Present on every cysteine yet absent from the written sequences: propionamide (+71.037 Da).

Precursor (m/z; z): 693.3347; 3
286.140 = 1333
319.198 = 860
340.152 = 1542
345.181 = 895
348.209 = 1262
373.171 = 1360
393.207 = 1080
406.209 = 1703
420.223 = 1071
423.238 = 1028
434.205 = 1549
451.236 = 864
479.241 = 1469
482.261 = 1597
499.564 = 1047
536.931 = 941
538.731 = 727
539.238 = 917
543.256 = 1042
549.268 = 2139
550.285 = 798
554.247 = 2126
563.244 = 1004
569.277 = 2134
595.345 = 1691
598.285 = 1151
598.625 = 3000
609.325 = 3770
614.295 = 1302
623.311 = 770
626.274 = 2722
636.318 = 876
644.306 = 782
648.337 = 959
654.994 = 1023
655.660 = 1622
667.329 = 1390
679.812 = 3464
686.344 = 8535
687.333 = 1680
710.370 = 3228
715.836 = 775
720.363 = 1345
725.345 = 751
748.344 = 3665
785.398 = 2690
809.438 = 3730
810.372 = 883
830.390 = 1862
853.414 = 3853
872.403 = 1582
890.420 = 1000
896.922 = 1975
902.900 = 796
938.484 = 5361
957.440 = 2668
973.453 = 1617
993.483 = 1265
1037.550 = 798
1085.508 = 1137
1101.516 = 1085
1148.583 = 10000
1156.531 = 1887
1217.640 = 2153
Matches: {"N[+0.9840]GLSPLHMAAQGDHVECVK": "confident"}
Molecular formula: C87H140N26O29S2; Mass error: +4.9 ppm; Bonds covered: 13 of 18; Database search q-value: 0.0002; Taxon: Homo sapiens; Observed mass: 2076.982 Da
Peaks accounted for: 853.414 y15++; 748.344 y13++; 679.812 y12++; 785.398 y6+; 957.440 y8+; 549.268 y4+; 896.922 y16++; 1156.531 y10+; 687.333 parent-H2O+++; 973.453 y18-NH3++; 479.241 PLHM internal; 373.171 b4+; 720.363 b7+; 286.140 b3+; 614.295 y11++; 993.483 b10+; 598.285 y16+++; 1085.508 y9+; 393.207 y6++; 420.223 y3+; 543.256 y9++; 654.994 y18+++; 648.337 y5+; 550.285 PLHMA internal; 715.836 b14++

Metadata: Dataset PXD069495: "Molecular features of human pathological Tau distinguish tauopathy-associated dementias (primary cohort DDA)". Sample origin: Homo sapiens. Conditions of this sample: material: cerebral cortex; clinical group: Alzheimer disease; extract: sarkosyl-insoluble fraction. The enzyme used for digestion was trypsin. MS instrument: timsTOF Pro.